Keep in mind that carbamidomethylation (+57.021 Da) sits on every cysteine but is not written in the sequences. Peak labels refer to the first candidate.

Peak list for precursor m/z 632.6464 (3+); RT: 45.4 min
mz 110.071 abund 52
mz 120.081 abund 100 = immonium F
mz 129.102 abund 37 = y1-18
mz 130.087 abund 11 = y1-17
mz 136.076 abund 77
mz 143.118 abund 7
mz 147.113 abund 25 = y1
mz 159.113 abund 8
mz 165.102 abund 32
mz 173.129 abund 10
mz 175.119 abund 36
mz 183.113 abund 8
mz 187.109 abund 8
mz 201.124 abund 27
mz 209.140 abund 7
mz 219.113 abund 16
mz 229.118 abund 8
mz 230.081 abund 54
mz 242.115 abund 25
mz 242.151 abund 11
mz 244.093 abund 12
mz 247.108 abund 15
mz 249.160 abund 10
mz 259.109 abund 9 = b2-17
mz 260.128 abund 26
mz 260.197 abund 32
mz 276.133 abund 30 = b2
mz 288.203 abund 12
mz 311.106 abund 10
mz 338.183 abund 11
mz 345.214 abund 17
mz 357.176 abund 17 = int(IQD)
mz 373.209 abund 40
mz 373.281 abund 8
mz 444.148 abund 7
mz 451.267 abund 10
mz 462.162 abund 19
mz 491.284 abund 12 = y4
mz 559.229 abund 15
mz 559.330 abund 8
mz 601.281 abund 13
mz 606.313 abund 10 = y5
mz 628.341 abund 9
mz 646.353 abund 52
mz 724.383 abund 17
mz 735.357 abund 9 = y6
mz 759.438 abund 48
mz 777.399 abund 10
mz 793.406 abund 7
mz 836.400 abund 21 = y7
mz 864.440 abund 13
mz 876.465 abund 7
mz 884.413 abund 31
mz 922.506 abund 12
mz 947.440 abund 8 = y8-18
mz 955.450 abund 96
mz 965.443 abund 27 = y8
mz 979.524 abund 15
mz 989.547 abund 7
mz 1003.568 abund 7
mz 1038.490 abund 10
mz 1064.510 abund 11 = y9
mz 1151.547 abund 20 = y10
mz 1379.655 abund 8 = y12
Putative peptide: FQIQDISVETEDSKEK
Reliability: 0.99
Other candidates: none close
Calculated monoisotopic mass: 1894.9160 Da
Cleavages seen: 10 of 15
Organism: Oryctolagus cuniculus
Precursor neutral mass: 1894.917 Da
Stretches of unproven order: F1-Q2, I3-Q4, D5-I6, S13-E15
Another precursor seems to contribute: YM[Oxidation]ACCLLYR (2+, m/z 633.28): y1 175.119, b2 311.106, y2 338.183, y3 451.267, y5 724.383, y6 884.413, y7 955.450

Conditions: Organism: Oryctolagus cuniculus. Sample conditions: material: brain-derived extracellular vesicles. The digesting enzyme was trypsin. MS/MS acquired on Orbitrap Exploris 240.